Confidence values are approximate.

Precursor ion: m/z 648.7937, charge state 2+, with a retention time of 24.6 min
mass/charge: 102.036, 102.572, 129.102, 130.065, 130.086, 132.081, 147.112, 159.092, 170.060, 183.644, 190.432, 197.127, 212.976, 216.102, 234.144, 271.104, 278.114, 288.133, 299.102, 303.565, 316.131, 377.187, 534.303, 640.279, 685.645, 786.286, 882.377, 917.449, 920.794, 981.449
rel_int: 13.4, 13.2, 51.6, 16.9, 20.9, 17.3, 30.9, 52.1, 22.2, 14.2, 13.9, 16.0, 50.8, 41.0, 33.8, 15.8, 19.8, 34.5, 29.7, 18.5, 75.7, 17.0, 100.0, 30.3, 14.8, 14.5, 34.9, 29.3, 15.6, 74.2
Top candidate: WEVDEM[Oxidation]KESK (prob. 0.90)
Chemical formula: C55H85N13O21S; Monoisotopic mass: 1295.5704 Da; Protein match: Calnexin (CANX, A7Z066); Organism: Bos taurus; Precursor neutral mass: 1295.573 Da; Stretches of unproven order: W1-E2, D4-E8
Labelled peaks:
316.131: b2+
981.449: y8+
159.092: immonium W
129.102: y1-H2O+
882.377: y7+
288.133: a2+
234.144: y2+
147.112: y1+
640.279: parent-NH3++
917.449: y8-CH4SO+
130.086: y1-NH3+

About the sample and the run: The sample was taken from Bos taurus. Experimental condition: strain: German Holstein; material: kidney cortex and medulla; medium: total mixed ration, 15% crude protein. Proteolytic enzyme: trypsin. Source instrument: Q Exactive HF.